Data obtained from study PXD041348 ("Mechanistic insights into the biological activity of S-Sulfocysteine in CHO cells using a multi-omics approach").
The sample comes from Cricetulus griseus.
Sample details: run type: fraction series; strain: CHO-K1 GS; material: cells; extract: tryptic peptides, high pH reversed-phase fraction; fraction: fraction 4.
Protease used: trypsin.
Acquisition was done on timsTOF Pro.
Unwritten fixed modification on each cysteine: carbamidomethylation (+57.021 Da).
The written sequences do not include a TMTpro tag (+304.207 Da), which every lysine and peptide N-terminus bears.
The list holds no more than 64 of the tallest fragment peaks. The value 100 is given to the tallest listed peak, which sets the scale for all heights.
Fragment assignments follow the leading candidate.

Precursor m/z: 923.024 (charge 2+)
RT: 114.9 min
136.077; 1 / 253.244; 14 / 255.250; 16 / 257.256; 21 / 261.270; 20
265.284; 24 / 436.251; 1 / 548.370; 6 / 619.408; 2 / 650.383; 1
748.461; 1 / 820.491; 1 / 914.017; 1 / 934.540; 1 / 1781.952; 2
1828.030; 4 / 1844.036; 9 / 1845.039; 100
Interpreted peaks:
136.077	immonium Y
436.251	b1
548.370	y2
619.408	y3
650.383	b3
748.461	y4
820.491	b5
914.017	precursor-H2O²⁺
934.540	b6
1845.039	precursor
Leading candidate: MLTGLNYEAPK [0.90]
Mods: only the fixed ones
Formula: C71[13C]14H139N15[15N]4O23S
Cleavages seen: 7 of 10
Precursor neutral mass: 1844.033 Da
Residues whose order the peaks leave open: L2-T3, G4-L5, P10-K11